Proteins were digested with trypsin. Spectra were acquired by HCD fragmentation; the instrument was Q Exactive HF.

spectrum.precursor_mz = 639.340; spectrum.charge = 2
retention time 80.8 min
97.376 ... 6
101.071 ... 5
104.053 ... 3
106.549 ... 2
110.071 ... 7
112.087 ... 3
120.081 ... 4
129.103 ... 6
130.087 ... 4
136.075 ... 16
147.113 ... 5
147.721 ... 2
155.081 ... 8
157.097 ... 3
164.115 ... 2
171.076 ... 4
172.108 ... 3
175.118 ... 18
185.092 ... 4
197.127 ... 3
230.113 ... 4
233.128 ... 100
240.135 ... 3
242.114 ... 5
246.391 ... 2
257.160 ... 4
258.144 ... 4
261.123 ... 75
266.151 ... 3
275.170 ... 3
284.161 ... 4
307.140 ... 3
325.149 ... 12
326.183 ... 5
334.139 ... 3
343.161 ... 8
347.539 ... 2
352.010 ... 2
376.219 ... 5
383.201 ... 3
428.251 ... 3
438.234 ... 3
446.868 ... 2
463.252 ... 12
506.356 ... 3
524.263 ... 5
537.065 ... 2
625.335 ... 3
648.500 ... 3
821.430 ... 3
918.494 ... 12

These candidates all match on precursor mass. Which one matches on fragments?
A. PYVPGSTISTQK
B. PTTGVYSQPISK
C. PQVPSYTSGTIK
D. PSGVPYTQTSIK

Select A (PYVPGSTISTQK). b and y ions matched in the spectrum: 7 for A, 1 for B, 1 for C and 4 for D.

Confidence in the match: 0.99
Fragment matches: y1 147.113, y2 275.170, y3 376.219, y4 463.252, y8 821.430, y9 918.494, b2 261.123, y1-H2O 129.103, y1-NH3 130.087, y2-H2O 257.160, y2-NH3 258.144, a2 233.128, internal PG 155.081, internal VP 197.127, internal TQ 230.113, internal PGS 242.114, internal PGST 343.161, imm. Q 101.071, imm. Y 136.075